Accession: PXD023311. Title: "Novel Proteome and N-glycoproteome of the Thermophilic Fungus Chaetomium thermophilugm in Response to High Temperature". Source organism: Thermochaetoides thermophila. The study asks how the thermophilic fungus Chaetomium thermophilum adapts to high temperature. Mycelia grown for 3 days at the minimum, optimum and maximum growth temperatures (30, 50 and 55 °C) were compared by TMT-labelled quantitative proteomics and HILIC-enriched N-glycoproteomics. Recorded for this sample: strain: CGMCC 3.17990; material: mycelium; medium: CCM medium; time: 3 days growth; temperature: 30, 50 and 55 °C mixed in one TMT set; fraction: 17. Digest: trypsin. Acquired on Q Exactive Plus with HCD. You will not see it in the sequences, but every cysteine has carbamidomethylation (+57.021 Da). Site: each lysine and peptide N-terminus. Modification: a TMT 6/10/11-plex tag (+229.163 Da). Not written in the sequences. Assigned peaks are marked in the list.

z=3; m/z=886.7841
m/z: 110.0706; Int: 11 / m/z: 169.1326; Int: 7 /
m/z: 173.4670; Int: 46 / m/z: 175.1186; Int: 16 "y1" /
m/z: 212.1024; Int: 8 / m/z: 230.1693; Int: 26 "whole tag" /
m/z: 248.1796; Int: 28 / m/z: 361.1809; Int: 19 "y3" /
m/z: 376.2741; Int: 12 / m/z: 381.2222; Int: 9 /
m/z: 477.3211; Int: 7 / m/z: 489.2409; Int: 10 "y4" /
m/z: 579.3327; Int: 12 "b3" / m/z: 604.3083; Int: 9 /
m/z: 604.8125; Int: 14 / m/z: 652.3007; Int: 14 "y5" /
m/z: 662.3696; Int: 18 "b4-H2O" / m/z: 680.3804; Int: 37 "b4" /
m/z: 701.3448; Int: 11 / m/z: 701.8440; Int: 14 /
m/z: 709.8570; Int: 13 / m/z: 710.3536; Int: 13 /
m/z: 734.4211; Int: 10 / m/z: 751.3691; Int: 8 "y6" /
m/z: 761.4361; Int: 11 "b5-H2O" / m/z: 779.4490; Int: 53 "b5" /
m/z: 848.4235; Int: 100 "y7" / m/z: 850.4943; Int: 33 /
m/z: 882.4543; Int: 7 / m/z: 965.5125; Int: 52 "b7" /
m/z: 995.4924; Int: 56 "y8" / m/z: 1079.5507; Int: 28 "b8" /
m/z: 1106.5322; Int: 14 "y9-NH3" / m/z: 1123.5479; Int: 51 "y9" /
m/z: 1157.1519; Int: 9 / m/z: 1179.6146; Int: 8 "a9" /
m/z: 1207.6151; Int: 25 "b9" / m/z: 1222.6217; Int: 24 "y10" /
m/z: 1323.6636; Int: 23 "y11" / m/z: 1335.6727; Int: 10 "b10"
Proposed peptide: TFTTVADNQQTVQFPVYQGER
ID confidence: very strong, 99%
Monoisotopic mass: 2657.3288 Da; Error: +0.6 ppm; Measured neutral mass: 2657.330 Da